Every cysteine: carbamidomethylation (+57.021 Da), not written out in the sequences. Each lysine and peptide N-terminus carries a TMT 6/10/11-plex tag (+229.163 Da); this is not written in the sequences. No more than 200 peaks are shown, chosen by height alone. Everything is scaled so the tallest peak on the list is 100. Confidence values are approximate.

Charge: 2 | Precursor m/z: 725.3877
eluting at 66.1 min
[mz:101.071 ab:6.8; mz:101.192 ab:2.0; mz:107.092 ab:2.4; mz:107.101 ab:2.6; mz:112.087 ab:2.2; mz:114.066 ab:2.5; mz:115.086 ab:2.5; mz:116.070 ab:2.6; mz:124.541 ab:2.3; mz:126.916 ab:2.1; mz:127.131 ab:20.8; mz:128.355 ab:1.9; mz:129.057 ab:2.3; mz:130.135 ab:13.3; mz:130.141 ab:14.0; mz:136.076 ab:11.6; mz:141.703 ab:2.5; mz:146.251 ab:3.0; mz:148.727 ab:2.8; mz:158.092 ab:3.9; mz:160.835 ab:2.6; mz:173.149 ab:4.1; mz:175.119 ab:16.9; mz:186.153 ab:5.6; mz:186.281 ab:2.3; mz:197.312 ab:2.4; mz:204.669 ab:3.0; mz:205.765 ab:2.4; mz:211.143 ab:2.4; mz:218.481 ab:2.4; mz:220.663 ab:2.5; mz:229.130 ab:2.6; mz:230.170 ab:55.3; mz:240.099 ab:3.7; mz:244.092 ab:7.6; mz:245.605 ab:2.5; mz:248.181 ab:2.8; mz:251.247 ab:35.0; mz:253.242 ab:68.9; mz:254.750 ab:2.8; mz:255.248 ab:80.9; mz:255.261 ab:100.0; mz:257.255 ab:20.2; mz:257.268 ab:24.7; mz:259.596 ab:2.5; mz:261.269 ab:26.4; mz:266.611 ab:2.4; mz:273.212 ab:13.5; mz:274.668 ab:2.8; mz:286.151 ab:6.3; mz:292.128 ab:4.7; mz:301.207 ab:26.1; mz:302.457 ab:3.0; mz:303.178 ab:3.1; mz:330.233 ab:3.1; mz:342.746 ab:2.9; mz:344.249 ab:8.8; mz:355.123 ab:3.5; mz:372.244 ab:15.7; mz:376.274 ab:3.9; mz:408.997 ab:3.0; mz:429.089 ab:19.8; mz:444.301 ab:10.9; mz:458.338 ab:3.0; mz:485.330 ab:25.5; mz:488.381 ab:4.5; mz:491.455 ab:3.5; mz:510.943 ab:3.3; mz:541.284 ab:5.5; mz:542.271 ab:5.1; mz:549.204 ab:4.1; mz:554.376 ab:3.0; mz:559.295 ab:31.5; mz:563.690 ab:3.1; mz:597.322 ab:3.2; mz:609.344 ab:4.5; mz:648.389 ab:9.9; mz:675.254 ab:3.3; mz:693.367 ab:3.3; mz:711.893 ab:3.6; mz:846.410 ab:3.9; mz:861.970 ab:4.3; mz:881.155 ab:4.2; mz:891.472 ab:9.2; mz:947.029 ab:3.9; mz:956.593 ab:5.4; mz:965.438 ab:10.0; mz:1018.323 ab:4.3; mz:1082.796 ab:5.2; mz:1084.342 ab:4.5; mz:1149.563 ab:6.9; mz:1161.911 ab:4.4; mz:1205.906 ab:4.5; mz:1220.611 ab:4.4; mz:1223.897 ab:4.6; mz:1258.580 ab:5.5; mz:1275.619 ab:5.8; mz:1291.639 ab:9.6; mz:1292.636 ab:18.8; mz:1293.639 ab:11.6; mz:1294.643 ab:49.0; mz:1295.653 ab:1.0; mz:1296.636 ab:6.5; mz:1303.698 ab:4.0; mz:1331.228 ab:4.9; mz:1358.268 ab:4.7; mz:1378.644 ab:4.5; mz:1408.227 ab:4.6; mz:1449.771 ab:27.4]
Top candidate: AALYQDQQGAR
Confidence in the match: confident, 99%
Modifications: only the fixed ones; Precursor mass error: +2.3 ppm; Explained intensity: 32%; Bonds covered: 7 of 10; Protein match: Thymidine phosphorylase (A0A3Q2EFP3); Taxon: Cyprinodon variegatus
Peak annotations: y1 175.119 | y3 303.178 | y5 559.295 | y8 965.438 | y10 1149.563 | b1 301.207 | b2 372.244 | b3 485.330 | b4 648.389 | b6 891.472 | y1-NH3 158.092 | y2-NH3 229.130 | y3-NH3 286.151 | y5-NH3 542.271 | a1 273.212 | a2 344.249 | parent 1449.771 | imm(Q) 101.071 | imm(R-NH3) 112.087 | imm(Y) 136.076 | whole tag 230.170 | tag reporter 127.131 | tag reporter 130.135 | tag reporter 130.141

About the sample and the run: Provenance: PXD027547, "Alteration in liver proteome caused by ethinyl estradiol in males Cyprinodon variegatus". Species of origin: Cyprinodon variegatus. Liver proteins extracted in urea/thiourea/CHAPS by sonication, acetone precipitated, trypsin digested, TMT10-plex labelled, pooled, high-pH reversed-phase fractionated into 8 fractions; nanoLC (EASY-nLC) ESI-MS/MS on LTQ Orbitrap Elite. Sample details: run type: fraction series; material: liver; sex: male; TMT mix: 5 ethinyl estradiol 100 ng/L pools and 5 solvent control (DMSO) pools; time: 7 days exposure. The digestion used trypsin. Spectra from LTQ Orbitrap Elite.